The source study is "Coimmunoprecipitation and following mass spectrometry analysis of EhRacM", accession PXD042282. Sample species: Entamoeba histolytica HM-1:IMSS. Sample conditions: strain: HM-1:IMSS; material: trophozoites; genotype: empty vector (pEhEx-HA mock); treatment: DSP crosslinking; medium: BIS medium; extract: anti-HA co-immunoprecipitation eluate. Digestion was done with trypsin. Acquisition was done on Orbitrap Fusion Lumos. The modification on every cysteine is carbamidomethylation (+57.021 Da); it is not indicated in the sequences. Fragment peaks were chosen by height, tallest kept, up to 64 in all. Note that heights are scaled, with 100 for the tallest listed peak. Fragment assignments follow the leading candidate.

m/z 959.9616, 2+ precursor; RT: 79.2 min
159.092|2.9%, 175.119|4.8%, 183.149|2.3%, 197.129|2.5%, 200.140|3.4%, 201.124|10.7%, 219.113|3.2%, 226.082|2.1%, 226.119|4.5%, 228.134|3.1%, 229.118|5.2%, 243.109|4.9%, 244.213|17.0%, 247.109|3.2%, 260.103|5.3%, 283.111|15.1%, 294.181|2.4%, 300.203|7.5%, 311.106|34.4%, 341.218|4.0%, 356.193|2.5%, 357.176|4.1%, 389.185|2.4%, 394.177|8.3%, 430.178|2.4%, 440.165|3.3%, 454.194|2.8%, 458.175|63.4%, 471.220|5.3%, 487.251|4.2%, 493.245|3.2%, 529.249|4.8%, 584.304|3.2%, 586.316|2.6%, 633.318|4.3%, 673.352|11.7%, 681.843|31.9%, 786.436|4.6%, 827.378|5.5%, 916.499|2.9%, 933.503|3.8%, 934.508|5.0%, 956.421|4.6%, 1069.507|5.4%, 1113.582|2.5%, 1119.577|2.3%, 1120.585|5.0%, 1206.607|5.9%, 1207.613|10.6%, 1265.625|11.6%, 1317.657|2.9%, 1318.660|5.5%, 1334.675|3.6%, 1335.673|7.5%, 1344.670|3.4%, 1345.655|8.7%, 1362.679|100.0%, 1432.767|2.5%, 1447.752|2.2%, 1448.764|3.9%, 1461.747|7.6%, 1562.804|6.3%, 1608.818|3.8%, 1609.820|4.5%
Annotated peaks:
- y1, 175.119
- y7, 827.378
- y8, 956.421
- y9, 1069.507
- y11, 1265.625
- y11++, 633.318
- y12, 1362.679
- y12++, 681.843
- y13, 1461.747
- y14, 1608.818
- b2, 311.106
- b3, 458.175
- y12-H2O, 1344.670
- y12-NH3, 1345.655
- b2-CH4SO, 247.109
- b3-CH4SO, 394.177
- b3-H2O, 440.165
- b4-CH4SO, 493.245
- a2, 283.111
- a3, 430.178
- VP internal, 197.129
- VPP internal, 294.181
- LEN internal, 357.176
- LENN internal, 471.220
- y14 iso1, 1609.820
Best hit: M[Oxidation]YFVPPVLENNYGFGR 99%
Modifications: oxidation on M1
Elemental formula: C90H127N21O24S
Monoisotopic mass: 1917.9084 Da
Precursor error: +0.2 ppm
Explained intensity: 65%
Cleavages seen: 8 of 15
Neutral mass: 1917.909 Da